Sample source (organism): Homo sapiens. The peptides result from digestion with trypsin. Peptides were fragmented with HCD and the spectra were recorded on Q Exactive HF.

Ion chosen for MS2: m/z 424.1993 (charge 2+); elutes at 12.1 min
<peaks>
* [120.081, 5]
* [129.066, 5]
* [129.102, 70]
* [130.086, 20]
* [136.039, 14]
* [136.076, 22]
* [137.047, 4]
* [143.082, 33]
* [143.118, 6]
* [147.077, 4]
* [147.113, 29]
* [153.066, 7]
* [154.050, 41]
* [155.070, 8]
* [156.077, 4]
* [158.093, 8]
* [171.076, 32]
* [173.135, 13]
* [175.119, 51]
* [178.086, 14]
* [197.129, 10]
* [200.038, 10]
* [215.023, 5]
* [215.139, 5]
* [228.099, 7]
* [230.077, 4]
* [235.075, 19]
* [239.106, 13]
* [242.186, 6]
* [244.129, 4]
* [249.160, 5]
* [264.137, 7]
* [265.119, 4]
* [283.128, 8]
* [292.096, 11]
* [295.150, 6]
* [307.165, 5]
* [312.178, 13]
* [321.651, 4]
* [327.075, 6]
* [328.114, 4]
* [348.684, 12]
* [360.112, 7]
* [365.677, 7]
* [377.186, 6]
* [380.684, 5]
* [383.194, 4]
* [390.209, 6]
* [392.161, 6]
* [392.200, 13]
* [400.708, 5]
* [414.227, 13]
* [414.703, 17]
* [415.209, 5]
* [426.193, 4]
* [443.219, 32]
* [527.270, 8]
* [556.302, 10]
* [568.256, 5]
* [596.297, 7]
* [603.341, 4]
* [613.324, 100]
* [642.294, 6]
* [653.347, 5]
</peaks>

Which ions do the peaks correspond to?
- y1 +R, 175.119
- y2 +H, 312.178
- y3 +M, 443.219
- y4 +I, 556.302
- y5 +G, 613.324
- y5^2, 307.165
- y6^2 +M(+15.99), 380.684
- b2 +SM(+15.99), 235.075
- b3 +G, 292.096
- y1-NH3, 158.093
- y2-NH3, 295.150
- y3-NH3, 426.193
- y5-NH3, 596.297
- y6-CH4SO^2, 348.684
- b2-CH4SO, 171.076
- b3-CH4SO, 228.099
- parent-CH4SO^2, 392.200

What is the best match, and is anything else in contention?
SM(+15.99)GIMHR - almost certain, 99%

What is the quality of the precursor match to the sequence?
That is an error of 0.0 ppm, since the calculated m/z is 424.1993.

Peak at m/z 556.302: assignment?
For m/z 556.302, the assignment is y4: the last 4 residues (IMHR), charge 1+.

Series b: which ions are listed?
b2 and b3.